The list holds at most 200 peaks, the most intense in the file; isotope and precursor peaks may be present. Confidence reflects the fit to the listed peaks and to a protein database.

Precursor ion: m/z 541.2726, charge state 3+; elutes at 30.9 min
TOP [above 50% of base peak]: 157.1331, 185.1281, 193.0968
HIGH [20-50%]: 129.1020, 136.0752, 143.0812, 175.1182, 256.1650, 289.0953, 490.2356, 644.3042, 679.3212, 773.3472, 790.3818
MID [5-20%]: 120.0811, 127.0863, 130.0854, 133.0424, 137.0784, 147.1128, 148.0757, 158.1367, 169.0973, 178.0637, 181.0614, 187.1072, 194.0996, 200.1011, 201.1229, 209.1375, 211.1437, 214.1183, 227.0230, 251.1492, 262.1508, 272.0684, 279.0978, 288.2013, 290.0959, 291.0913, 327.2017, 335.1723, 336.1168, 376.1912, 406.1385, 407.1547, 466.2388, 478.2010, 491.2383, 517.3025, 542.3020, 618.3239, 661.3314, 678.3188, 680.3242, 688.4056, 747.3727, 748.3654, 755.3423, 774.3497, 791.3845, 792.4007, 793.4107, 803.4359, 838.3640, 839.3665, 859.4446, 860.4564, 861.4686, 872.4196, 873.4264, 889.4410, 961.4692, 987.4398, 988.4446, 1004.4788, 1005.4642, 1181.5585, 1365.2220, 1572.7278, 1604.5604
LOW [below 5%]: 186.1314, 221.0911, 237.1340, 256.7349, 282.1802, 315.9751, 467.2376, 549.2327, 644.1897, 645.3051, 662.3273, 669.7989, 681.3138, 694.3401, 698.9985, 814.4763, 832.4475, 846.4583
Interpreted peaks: 136.0752 is Y immonium | 137.0784 is Y immonium+i | 143.0812 is int. AA | 157.1331 is a(2) | 158.1367 is a(2)+i | 175.1182 is y(1) | 185.1281 is b(2) | 186.1314 is b(2)+i | 193.0968 is int. GY-CO | 194.0996 is int. GY-CO+i | 200.1011 is int. AAG | 214.1183 is int. AAA | 221.0911 is int. GY | 256.1650 is b(3) | 262.1508 is y(2) | 279.0978 is int. YD | 327.2017 is b(4) | 336.1168 is int. GYD | 376.1912 is y(3) | 407.1547 is int. AGYD | 490.2356 is y(4) | 491.2383 is y(4)+i | 618.3239 is b(7) | 644.3042 is y(5)-NH3 | 645.3051 is y(5)-NH3+i | 661.3314 is y(5) | 773.3472 is y(6)-NH3 | 774.3497 is y(6)-NH3+i | 790.3818 is y(6) | 791.3845 is y(6)+i | 872.4196 is y(7)-NH3 | 873.4264 is y(7)-NH3+i | 889.4410 is y(7) | 961.4692 is b(10) | 987.4398 is y(8)-NH3 | 988.4446 is y(8)-NH3+i | 1004.4788 is y(8)
Likeliest peptide: ALAAAGYDVEK[Carbamyl]NNSR
Probability: 90%
Chemical formula: C67H108N22O25; Monoisotopic mass: 1620.7856 Da; Precursor error: +6.4 ppm; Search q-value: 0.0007

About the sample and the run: Species of origin: Homo sapiens. The sample: strain: HepG2-NTCP-K7; material: cell extract; time: 5 min; extract: streptavidin bead pull-down, urea elution. Enzymatic digestion was performed using trypsin. Spectra were recorded on Orbitrap Exploris 480 using HCD fragmentation.